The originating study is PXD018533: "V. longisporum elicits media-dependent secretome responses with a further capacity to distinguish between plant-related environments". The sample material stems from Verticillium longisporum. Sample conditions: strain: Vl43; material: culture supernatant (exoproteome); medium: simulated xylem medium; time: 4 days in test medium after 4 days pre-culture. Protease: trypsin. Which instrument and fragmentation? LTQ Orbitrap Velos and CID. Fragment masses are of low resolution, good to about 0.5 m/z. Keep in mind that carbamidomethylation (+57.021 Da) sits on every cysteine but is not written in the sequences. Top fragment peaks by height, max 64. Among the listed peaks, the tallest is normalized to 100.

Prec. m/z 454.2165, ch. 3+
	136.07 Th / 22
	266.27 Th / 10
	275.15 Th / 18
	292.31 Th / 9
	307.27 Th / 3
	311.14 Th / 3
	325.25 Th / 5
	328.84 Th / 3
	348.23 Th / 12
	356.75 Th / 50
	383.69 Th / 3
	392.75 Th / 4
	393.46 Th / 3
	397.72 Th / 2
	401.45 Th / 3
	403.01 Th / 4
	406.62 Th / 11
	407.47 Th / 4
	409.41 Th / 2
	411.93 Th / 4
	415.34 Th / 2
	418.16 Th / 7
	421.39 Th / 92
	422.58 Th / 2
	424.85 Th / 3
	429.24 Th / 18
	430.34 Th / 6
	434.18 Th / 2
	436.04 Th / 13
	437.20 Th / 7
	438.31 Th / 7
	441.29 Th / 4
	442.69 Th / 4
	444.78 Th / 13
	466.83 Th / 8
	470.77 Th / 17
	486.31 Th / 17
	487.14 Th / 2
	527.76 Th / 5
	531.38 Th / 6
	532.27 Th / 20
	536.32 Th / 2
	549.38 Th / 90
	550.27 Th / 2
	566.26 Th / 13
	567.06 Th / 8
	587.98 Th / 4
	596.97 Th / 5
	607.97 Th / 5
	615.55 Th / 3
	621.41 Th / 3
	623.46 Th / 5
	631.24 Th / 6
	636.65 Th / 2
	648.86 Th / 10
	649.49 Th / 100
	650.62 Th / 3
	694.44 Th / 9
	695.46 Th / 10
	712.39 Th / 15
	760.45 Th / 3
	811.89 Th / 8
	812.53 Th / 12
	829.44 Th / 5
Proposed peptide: APFIGYYQNCK
How sure: very high
Close rivals: n/a
Calculated mass: 1359.6282 Da
Share of listed intensity explained: 71%
Backbone bonds with an ion: 7 of 10
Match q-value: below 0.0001
Neutral mass: 1359.628 Da
Stretches of unproven order: A1-P2, F3-I4, C10-K11
Annotation:
	136.07 Th / 22 (Imm-Y)
	266.27 Th / 10 (unassigned)
	275.15 Th / 18 (y(4)++)
	292.31 Th / 9 (unassigned)
	307.27 Th / 3 (y(2))
	311.14 Th / 3 (unassigned)
	325.25 Th / 5 (unassigned)
	328.84 Th / 3 (unassigned)
	348.23 Th / 12 (unassigned)
	356.75 Th / 50 (y(5)++)
	383.69 Th / 3 (unassigned)
	392.75 Th / 4 (unassigned)
	393.46 Th / 3 (unassigned)
	397.72 Th / 2 (unassigned)
	401.45 Th / 3 (unassigned)
	403.01 Th / 4 (unassigned)
	406.62 Th / 11 (b(7)++)
	407.47 Th / 4 (unassigned)
	409.41 Th / 2 (unassigned)
	411.93 Th / 4 (unassigned)
	415.34 Th / 2 (unassigned)
	418.16 Th / 7 (unassigned)
	421.39 Th / 92 (y(3))
	422.58 Th / 2 (y(3) isotope)
	424.85 Th / 3 (unassigned)
	429.24 Th / 18 (b(4))
	430.34 Th / 6 (b(4) isotope)
	434.18 Th / 2 (unassigned)
	436.04 Th / 13 (unassigned)
	437.20 Th / 7 (unassigned)
	438.31 Th / 7 (unassigned)
	441.29 Th / 4 (unassigned)
	442.69 Th / 4 (unassigned)
	444.78 Th / 13 (unassigned)
	466.83 Th / 8 (y(7)++)
	470.77 Th / 17 (b(8)++)
	486.31 Th / 17 (b(5))
	487.14 Th / 2 (b(5) isotope)
	527.76 Th / 5 (unassigned)
	531.38 Th / 6 (y(4)-H2O)
	532.27 Th / 20 (y(4)-NH3)
	536.32 Th / 2 (unassigned)
	549.38 Th / 90 (y(4))
	550.27 Th / 2 (y(4) isotope)
	566.26 Th / 13 (unassigned)
	567.06 Th / 8 (unassigned)
	587.98 Th / 4 (unassigned)
	596.97 Th / 5 (y(9)++)
	607.97 Th / 5 (unassigned)
	615.55 Th / 3 (unassigned)
	621.41 Th / 3 (unassigned)
	623.46 Th / 5 (unassigned)
	631.24 Th / 6 (unassigned)
	636.65 Th / 2 (unassigned)
	648.86 Th / 10 (unassigned)
	649.49 Th / 100 (b(6))
	650.62 Th / 3 (b(6) isotope)
	694.44 Th / 9 (unassigned)
	695.46 Th / 10 (y(5)-NH3)
	712.39 Th / 15 (y(5))
	760.45 Th / 3 (unassigned)
	811.89 Th / 8 (unassigned)
	812.53 Th / 12 (b(7))
	829.44 Th / 5 (unassigned)